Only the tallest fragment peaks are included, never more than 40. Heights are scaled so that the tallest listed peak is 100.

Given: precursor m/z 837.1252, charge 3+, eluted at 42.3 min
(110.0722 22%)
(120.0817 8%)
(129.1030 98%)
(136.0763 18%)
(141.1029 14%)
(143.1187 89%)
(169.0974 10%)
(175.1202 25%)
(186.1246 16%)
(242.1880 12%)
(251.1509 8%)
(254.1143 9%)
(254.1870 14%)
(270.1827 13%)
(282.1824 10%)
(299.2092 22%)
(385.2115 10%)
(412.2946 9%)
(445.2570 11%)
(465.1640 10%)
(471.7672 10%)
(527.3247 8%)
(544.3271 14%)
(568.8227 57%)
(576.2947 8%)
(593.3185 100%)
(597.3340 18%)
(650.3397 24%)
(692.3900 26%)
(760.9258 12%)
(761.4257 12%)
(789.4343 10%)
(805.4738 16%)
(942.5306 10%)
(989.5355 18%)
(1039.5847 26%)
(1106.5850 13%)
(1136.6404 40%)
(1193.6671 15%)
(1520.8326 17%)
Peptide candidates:
* [Carbamidomethyl]-IKLDGYELPSSLPPHLVPPSHR (prob. 0.25)
* IK[Carbamidomethyl]LDGYELPSSLPPHLVPPSHR (prob. 0.10)
Fragment matches under the best match:
(110.0722 22%) imm. H
(120.0817 8%) unknown
(129.1030 98%) unknown
(136.0763 18%) imm. Y
(141.1029 14%) b_2-H2O++
(143.1187 89%) a_1
(169.0974 10%) unknown
(175.1202 25%) y_1
(186.1246 16%) unknown
(242.1880 12%) internal KL
(251.1509 8%) internal HL
(254.1143 9%) unknown
(254.1870 14%) unknown
(270.1827 13%) unknown
(282.1824 10%) b_2-NH3
(299.2092 22%) b_2
(385.2115 10%) internal LPSS
(412.2946 9%) b_3
(445.2570 11%) internal LPPH
(465.1640 10%) internal DGYE
(471.7672 10%) y_8++
(527.3247 8%) b_4
(544.3271 14%) internal PPHLV
(568.8227 57%) y_10++
(576.2947 8%) y_5-NH3
(593.3185 100%) y_5
(597.3340 18%) unknown
(650.3397 24%) unknown
(692.3900 26%) y_6
(760.9258 12%) y_14++
(761.4257 12%) y_14++ isotope
(789.4343 10%) unknown
(805.4738 16%) y_7
(942.5306 10%) y_8
(989.5355 18%) b_8
(1039.5847 26%) y_9
(1106.5850 13%) unknown
(1136.6404 40%) y_10
(1193.6671 15%) unknown
(1520.8326 17%) y_14

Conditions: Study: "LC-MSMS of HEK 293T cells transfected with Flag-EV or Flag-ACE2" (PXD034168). The analysed material came from Homo sapiens. Conditions of this sample: strain: HEK293T; material: cell lysate; genotype: Flag empty vector; treatment: bait: none (Flag empty vector control); extract: anti-FLAG M2 immunoprecipitation, whole gel lane. Digest: trypsin. Instrument = Q Exactive HF; fragmentation = HCD.